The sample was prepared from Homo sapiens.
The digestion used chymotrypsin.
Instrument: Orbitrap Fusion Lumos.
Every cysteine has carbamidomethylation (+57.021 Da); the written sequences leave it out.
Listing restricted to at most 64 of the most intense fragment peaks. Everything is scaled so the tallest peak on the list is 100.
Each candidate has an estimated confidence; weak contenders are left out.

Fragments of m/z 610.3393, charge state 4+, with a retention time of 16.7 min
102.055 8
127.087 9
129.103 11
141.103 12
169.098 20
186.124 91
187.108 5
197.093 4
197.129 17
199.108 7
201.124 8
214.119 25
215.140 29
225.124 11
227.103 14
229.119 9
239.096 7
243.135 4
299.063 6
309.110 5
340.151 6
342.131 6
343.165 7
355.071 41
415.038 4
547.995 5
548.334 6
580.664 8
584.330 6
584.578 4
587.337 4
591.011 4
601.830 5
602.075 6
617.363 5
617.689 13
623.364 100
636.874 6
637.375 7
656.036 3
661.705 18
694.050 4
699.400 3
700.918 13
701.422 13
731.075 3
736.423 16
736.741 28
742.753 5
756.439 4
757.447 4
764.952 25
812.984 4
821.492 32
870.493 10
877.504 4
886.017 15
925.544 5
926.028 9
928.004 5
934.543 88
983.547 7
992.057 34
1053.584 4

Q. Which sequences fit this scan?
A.
1) NVEIDPEIQKVKSREREQIK (99%)

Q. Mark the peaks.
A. immonium E = 102.055, y1-H2O = 129.103, a2 = 186.124, b2-NH3 = 197.093, internal PE-CO = 199.108, internal VE-CO = 201.124, b2 = 214.119, internal EI-CO = 215.140, internal EI-H2O = 225.124, internal PE = 227.103, internal VE = 229.119, internal EI = 243.135, internal DPE = 342.131, b3 = 343.165, y13+++ = 547.995, y13+++ isotope = 548.334, y9++ = 587.337, y14+++ = 591.011, y15+++ = 623.364, y10++ = 636.874, y10++ isotope = 637.375, y16+++ = 661.705, y17+++ = 699.400, y11++ = 700.918, y11++ isotope = 701.422, y12-NH3++ = 756.439, y12++ = 764.952, y13-NH3++ = 812.984, y13++ = 821.492, y14-NH3++ = 877.504, y14++ = 886.017, y15-H2O++ = 925.544, y15-NH3++ = 926.028, y15++ = 934.543, y16-NH3++ = 983.547, y16++ = 992.057